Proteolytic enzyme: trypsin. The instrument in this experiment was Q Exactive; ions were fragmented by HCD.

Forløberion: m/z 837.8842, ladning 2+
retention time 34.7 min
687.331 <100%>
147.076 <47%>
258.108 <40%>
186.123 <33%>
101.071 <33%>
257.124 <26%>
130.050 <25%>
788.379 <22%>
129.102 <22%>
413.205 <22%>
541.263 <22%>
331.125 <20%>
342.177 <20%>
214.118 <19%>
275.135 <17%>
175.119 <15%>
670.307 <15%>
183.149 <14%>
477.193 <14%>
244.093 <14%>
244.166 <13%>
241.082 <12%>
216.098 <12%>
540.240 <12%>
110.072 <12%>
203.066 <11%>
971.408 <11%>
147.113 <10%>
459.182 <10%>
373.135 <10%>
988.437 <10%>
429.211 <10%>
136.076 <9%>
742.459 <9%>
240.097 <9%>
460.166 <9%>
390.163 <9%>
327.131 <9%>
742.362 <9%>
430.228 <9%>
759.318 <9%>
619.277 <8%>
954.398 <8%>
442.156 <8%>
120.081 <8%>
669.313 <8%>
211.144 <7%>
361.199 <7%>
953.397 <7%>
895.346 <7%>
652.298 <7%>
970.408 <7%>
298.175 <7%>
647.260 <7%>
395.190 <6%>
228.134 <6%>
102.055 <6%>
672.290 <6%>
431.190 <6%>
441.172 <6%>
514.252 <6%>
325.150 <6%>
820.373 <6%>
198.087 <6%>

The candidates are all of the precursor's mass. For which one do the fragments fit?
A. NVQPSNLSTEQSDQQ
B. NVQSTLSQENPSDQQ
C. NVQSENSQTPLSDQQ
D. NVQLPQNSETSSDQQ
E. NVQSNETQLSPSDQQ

C, which is NVQSENSQTPLSDQQ. Matched b and y ions per candidate: 6 for A, 7 for B, 12 for C, 6 for D and 8 for E.

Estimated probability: 99%
Ions assigned: immonium Q 101.071 | immonium E 102.055 | y1-NH3 130.050 | y1 147.076 | int. PL-CO 183.149 | a2 186.123 | int. QS-H2O 198.087 | int. SD 203.066 | int. PL 211.144 | b2 214.118 | int. QS 216.098 | int. VQ 228.134 | int. EN 244.093 | y2-H2O 257.124 | y2-NH3 258.108 | y2 275.135 | int. PLS 298.175 | b3-NH3 325.150 | int. SEN 331.125 | b3 342.177 | y3-NH3 373.135 | y3 390.163 | int. PLSD 413.205 | b4 429.211 | int. NSQT 431.190 | y4-H2O 459.182 | y4-NH3 460.166 | y4 477.193 | b5-H2O 540.240 | int. PLSDQ 541.263 | y6-H2O 669.313 | y6-NH3 670.307 | b6 672.290 | y6 687.331 | b7 759.318 | y7 788.379 | b9-NH3 971.408 | b9 988.437